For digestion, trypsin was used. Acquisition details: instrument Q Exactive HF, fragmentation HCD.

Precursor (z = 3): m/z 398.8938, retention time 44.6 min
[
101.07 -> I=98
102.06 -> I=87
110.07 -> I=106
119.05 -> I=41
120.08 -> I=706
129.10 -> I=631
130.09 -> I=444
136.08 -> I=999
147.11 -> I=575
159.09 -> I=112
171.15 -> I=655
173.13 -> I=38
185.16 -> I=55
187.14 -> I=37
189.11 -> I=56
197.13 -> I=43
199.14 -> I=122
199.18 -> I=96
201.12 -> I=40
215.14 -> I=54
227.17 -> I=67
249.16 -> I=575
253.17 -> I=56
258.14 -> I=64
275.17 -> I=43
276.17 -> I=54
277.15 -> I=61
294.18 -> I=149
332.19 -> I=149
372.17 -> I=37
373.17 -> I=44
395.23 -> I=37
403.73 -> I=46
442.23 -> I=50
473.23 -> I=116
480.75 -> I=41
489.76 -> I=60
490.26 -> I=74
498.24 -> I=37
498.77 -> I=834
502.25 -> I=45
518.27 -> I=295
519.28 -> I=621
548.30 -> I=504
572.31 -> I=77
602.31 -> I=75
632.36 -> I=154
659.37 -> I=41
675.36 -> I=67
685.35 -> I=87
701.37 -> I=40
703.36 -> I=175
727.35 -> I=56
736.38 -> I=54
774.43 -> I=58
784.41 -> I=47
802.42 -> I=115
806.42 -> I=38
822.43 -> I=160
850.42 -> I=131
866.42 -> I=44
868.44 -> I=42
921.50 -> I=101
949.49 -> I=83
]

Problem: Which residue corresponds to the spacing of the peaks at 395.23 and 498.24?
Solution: It works out to 103.01, which fits cysteine (C) (residue mass 103.01).

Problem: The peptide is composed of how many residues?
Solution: Its length is 10 residues.

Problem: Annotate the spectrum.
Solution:
* 147.11 = y1 +K
* 294.18 = y2 +F
* 395.23 = y3 +T
* 498.24 = y4 +C
* 727.35 = y6 +TQ
* 442.23 = y7++ +R
* 498.77 = y8++ +I
* 548.30 = y9++ +V
* 199.14 = b2 +VV
* 129.10 = y1-H2O
* 130.09 = y1-NH3
* 276.17 = y2-H2O
* 277.15 = y2-NH3
* 866.42 = y7-NH3
* 489.76 = y8-H2O++
* 490.26 = y8-NH3++
* 171.15 = a2
* 101.07 = immonium Q
* 120.08 = immonium F

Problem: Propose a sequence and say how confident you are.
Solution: {"VVIRTQCTFK": "99%"}